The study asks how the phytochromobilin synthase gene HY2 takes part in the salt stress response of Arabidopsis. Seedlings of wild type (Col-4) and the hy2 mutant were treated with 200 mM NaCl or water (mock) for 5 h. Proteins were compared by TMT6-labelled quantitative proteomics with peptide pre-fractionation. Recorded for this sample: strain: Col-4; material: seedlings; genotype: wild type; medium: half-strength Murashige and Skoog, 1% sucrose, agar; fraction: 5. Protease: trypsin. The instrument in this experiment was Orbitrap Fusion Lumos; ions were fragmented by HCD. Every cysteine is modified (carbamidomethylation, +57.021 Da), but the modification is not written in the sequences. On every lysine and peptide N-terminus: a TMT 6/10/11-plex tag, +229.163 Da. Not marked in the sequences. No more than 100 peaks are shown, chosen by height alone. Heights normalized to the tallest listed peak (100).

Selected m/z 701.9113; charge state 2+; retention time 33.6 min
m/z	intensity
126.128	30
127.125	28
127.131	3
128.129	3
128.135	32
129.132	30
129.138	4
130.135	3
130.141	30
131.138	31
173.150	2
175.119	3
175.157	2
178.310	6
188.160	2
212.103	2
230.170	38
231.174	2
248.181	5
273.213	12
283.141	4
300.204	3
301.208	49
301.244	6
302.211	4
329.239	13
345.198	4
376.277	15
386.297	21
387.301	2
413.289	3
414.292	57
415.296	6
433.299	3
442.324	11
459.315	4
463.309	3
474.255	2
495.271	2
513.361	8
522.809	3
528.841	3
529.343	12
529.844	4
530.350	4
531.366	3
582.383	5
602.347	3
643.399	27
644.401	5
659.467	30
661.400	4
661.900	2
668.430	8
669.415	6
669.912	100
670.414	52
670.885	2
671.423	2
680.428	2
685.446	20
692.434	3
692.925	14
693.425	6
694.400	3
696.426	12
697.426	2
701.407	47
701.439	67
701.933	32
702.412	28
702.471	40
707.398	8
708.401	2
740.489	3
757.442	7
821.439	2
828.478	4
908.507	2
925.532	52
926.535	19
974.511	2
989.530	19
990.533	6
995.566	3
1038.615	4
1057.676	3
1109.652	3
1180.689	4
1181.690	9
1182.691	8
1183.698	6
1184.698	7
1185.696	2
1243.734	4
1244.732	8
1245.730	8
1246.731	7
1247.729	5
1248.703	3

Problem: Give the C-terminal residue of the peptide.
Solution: Lysine (K)

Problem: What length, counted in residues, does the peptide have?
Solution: 9 residues.

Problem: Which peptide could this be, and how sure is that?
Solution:
1. AIPANPSM[Oxidation]K	99%

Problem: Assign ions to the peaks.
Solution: 376.277 y1, 707.398 y4, 821.439 y5, 989.530 y7, 495.271 y7 2+, 301.208 b1, 414.292 b2, 582.383 b4, 696.426 b5, 459.315 y2-CH4SO, 643.399 y4-CH4SO, 345.198 y4-H2O 2+, 757.442 y5-CH4SO, 828.478 y6-CH4SO, 925.532 y7-CH4SO, 1038.615 y8-CH4SO, 273.213 a1, 386.297 a2, 668.430 a5, 669.912 precursor-CH4SO 2+, 283.141 int. PAN, 230.170 intact tag, 126.128 reporter ion, 127.125 reporter ion, 127.131 reporter ion, 128.129 reporter ion, 128.135 reporter ion, 129.132 reporter ion, 129.138 reporter ion, 130.135 reporter ion, 130.141 reporter ion, 131.138 reporter ion, 231.174 intact tag M+1, 302.211 b1 M+1, 387.301 a2 M+1, 415.296 b2 M+1, 644.401 y4-CH4SO M+1, 670.414 precursor-CH4SO 2+ M+1, 697.426 b5 M+1, 708.401 y4 M+1, 926.535 y7-CH4SO M+1, 990.533 y7 M+1